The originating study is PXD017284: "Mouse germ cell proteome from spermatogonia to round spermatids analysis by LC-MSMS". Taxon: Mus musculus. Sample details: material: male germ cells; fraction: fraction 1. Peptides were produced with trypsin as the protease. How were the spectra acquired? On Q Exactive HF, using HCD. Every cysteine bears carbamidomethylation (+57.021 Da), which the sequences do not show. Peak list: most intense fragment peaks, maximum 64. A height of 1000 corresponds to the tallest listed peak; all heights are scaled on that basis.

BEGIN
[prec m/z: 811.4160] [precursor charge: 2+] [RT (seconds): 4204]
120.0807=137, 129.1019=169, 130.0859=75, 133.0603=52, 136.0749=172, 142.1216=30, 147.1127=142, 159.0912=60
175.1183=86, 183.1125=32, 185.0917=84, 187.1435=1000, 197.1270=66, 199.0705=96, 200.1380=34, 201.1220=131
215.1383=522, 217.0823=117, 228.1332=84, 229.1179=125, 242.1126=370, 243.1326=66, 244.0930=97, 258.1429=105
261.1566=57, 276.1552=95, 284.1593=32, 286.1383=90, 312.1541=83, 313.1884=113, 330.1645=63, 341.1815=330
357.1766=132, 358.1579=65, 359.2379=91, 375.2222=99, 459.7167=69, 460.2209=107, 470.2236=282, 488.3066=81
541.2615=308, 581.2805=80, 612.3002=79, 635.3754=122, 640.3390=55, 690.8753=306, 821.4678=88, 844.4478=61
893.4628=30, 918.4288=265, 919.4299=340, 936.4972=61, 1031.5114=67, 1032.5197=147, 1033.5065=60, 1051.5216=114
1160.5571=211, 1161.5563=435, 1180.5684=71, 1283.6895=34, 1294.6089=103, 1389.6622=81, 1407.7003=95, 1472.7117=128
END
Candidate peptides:
  TILNEN(deam)DSVFLVEK [secure, 98%]
Elemental formula: C72H116N16O26
Calculated mass: 1620.8247 Da
Intensity explained: 38%
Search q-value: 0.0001
Source protein: Protein zwilch homolog (Zwilch, Q8R060)
Protein positions: 53-66
Protein's organism: Mus musculus
Precursor neutral mass: 1620.817 Da
Order not shown by the fragments: T1-I2, S8-V9
Peak identities: 147.11 is y1, 276.16 is y2, 375.22 is y3, 488.31 is y4, 635.38 is y5, 821.47 is y7, 936.50 is y8, 1051.52 is y9, 1180.57 is y10, 1294.61 is y11, 1407.70 is y12, 215.14 is b2, 129.10 is y1-H2O, 130.09 is y1-NH3, 258.14 is y2-H2O, 1033.51 is y9-H2O, 1389.66 is y12-H2O, 197.13 is b2-H2O, 187.14 is a2, 357.18 is int(LNE), 120.08 is imm(F)